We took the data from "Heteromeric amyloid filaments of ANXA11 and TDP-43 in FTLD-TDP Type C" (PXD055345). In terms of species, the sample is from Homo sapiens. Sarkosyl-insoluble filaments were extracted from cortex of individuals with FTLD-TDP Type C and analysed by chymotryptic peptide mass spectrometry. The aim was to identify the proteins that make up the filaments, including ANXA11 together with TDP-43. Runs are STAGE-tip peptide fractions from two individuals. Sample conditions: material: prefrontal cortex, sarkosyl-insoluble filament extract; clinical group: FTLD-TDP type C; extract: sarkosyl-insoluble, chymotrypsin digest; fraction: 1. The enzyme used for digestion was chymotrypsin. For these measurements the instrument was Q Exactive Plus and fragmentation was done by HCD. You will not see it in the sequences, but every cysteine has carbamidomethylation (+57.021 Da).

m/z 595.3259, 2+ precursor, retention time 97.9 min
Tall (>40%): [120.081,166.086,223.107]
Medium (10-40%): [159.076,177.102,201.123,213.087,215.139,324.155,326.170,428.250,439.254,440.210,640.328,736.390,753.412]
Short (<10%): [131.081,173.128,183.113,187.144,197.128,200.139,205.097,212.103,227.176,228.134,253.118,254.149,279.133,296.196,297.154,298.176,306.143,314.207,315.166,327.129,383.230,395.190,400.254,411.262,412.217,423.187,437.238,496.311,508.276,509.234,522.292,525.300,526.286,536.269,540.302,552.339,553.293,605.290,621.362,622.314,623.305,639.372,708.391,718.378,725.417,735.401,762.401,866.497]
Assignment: LSLNPDIITGF 99%
Theoretical neutral mass: 1188.6390 Da
Share of listed intensity explained: 86%
Cleavages seen: 9 of 10
Protein: NADH-ubiquinone oxidoreductase chain 4 (MT-ND4, P03905)
Residues: 447-457
Organism: Homo sapiens
Measured neutral mass: 1188.637 Da
Order not shown by the fragments: L1-S2
Fragment annotation:
166.086  y1
223.107  y2
324.155  y3
437.238  y4
762.401  y7
201.123  b2
314.207  b3
428.250  b4
525.300  b5
640.328  b6
753.412  b7
866.497  b8
205.097  y2-H2O
306.143  y3-H2O
183.113  b2-H2O
296.196  b3-H2O
508.276  b5-NH3
622.314  b6-H2O
623.305  b6-NH3
735.401  b7-H2O
736.390  b7-NH3
173.128  a2
400.254  a4
725.417  a7
131.081  int(TG-CO)
159.076  int(TG)
187.144  int(IT-CO)
197.128  int(IT-H2O)
200.139  int(LN-CO)
212.103  int(NP)
213.087  int(PD)
215.139  int(IT)
227.176  int(II)
228.134  int(LN)
297.154  int(SLN-H2O)
315.166  int(SLN)
326.170  int(PDI)
327.129  int(NPD)
412.217  int(SLNP)
439.254  int(PDII)
440.210  int(LNPD)
540.302  int(PDIIT)
120.081  F immonium